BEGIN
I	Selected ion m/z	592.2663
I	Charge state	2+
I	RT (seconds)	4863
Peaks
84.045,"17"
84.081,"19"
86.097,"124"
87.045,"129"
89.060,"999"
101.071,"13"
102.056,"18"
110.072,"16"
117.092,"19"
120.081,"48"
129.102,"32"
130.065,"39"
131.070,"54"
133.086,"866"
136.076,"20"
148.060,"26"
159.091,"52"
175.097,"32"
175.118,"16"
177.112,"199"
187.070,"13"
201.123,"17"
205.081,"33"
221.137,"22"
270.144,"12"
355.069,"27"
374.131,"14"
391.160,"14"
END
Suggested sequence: SSLEAASFWGE
Match confidence: 90%
Competing matches: none
Mods: none | Formula: C53H74N12O19 | Theoretical neutral mass: 1182.5193 Da | Backbone bonds with an ion: 3 of 10 | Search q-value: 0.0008 | Source protein: Serine/threonine-protein kinase RIO2 (RIOK2, Q9BVS4) | Location: 542-552 | Taxon: Homo sapiens
Explained peaks:
mz,ion
86.097,Imm-L/I
159.091,Imm-W
120.081,Imm-F
205.081,y2
148.060,y1
102.056,Imm-E
84.045,Imm-E-H2O
391.160,y3
187.070,y2-H2O
270.144,b3-H2O

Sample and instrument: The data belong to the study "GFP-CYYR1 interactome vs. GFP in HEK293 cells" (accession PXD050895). This sample is of Homo sapiens origin. The study asks which proteins interact with the previously uncharacterised protein CYYR1. HEK293 cells were transfected with GFP-CYYR1 or GFP alone, and lysates were purified on GFP-Trap resin and compared by label-free quantitative proteomics, with five biological replicates per condition. Conditions of this sample: strain: HEK293; material: cell lysate; extract: GFP-Trap affinity pull-down. Enzyme used for proteolysis: trypsin. MS instrument: Q Exactive HF-X | fragmentation: HCD.